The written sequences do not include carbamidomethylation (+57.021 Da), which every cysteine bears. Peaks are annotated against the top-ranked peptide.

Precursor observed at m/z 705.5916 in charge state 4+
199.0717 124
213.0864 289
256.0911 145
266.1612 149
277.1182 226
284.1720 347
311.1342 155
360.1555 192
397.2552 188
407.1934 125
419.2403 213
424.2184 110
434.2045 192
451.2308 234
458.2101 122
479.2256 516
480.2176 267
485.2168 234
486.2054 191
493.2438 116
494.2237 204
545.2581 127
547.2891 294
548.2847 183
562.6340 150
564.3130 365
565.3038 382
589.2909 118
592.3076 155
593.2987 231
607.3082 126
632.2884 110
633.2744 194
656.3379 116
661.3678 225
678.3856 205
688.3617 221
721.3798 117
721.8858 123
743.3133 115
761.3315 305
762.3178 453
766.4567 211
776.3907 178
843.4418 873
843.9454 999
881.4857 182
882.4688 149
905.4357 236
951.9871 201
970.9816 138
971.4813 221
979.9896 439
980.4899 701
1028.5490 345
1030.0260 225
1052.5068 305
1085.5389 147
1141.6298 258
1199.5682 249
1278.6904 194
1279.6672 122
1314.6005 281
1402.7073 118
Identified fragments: nothing assigned
Peptide: no reliable match
Observed mass: 2818.337 Da

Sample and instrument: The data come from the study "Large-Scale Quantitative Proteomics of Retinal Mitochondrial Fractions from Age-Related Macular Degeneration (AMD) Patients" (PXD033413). Source organism: Homo sapiens. Sample conditions: material: retinal pigment epithelium, organelle-enriched fraction; clinical group: no AMD (Minnesota Grading System stage 1). Protein cleavage by trypsin. MS/MS acquired on Orbitrap Fusion Lumos.